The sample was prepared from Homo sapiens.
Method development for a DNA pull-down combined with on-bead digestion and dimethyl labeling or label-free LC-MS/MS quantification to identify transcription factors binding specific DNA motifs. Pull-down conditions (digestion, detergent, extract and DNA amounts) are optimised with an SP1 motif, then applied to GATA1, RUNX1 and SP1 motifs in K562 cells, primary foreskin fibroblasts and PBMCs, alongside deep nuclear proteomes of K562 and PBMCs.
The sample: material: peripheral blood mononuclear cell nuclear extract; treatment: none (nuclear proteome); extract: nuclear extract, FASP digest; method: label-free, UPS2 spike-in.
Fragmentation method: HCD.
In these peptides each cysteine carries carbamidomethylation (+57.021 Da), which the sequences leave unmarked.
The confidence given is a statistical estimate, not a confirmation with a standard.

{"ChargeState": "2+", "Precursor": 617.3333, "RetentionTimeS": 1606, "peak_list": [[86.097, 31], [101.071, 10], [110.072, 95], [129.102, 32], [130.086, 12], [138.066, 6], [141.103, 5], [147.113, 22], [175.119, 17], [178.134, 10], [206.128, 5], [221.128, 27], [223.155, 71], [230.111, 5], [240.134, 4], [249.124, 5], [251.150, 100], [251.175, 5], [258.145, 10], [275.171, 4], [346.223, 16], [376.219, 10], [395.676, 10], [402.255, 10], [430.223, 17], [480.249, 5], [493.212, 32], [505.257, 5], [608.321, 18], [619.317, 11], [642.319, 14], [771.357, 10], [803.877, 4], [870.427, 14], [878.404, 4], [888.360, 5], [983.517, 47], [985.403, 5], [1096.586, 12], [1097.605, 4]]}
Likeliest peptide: HLLVEHETQK
Probability: 99%
Mods: none
Elemental formula: C54H88N16O17
Precursor error: +0.6 ppm
Share of listed intensity explained: 74%
Bond coverage: 9 of 9
Precursor neutral mass: 1232.652 Da
Annotated peaks: immonium L/I 86.10, immonium Q 101.07, immonium H 110.07, y1-H2O 129.10, y1-NH3 130.09, y1 147.11, a2 223.16, int TQ 230.11, b2 251.15, y2-NH3 258.15, y2 275.17, b3-H2O 346.22, y3 376.22, b8++ 480.25, y4 505.26, parent-H2O++ 608.32, y5 642.32, y6 771.36, y7 870.43, y8 983.52, y9 1096.59